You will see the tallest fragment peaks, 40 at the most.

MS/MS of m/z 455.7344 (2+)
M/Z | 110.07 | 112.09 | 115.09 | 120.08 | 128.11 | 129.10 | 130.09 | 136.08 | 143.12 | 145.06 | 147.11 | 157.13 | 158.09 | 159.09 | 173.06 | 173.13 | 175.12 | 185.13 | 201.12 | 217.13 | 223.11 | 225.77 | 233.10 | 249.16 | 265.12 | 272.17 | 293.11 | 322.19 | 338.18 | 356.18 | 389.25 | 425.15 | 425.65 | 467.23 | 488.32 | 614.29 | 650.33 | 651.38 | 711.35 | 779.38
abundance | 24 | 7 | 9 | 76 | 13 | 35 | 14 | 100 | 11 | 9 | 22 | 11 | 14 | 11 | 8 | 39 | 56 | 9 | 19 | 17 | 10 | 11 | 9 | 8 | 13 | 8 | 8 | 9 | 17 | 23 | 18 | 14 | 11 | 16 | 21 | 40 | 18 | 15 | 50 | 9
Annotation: {"imm. R-17": 112.09, "imm. Y": 136.08, "a2": 145.06, "y1-17": 158.09, "b2": 173.06, "y1": 175.12, "y3": 389.25, "y4": 488.32, "y5": 651.38}
Sequences that fit:
- DGSYVTIR - confident
Mods: none
Molecular formula: C39H63N11O14
Calculated monoisotopic mass: 909.4556 Da
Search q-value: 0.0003
Neutral mass: 909.454 Da
Residues whose order the peaks leave open: D1-G2, T6-I7

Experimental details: Proteins were digested with trypsin. The experiment used HCD for fragmentation.